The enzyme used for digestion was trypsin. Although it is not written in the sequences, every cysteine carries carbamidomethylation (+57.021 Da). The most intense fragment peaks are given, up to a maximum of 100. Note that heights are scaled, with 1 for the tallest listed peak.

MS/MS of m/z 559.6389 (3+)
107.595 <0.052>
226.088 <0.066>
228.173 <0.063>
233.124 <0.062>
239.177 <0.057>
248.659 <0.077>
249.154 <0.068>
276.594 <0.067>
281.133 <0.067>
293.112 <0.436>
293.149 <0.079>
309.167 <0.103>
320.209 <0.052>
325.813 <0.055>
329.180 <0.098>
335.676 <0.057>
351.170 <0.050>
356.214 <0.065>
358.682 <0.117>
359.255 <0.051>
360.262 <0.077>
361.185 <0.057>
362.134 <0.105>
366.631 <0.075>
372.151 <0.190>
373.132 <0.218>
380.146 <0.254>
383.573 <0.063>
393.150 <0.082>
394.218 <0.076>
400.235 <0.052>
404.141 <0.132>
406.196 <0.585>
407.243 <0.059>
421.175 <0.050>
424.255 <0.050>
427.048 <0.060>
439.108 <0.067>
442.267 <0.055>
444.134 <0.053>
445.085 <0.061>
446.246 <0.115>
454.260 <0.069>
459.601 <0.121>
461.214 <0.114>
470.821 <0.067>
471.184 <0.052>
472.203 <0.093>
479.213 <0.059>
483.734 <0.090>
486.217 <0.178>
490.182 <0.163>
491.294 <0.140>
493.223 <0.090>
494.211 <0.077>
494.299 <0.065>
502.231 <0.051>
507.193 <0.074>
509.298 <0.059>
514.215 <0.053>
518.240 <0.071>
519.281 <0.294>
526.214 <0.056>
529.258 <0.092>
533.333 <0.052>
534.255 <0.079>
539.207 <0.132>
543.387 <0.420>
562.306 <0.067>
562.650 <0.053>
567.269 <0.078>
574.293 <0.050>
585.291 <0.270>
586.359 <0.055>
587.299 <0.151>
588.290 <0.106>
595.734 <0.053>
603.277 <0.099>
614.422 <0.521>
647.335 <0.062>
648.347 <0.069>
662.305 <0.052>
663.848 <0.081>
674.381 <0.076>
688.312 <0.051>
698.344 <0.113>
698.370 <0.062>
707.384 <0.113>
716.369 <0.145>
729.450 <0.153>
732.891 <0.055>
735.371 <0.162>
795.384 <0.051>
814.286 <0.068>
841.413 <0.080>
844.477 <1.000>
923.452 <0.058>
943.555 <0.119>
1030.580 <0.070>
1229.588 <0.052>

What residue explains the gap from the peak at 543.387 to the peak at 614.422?
The gap is 71.035, which matches alanine (A), residue mass 71.037.

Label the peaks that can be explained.
543.387 [y5] | 614.422 [y6] | 729.450 [y7] | 844.477 [y8] | 943.555 [y9] | 1030.580 [y10] | 293.112 [b2] | 406.196 [b3] | 519.281 [b4] | 647.335 [b5] | 716.369 [b6-18] | 329.180 [internal LQS] | 442.267 [internal ILQS]

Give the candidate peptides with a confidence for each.
YEILQSVDDAAIVIK - 99%

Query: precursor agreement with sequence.
The calculated m/z is 559.6417, so the error is -5.0 ppm.

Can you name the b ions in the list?
b2, b3, b4 and b5.

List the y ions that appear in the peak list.
y5, y6, y7, y8, y9 and y10.

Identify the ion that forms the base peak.
m/z 844.477 is labelled y8, which refers to the last 8 residues (DDAAIVIK), charge 1+.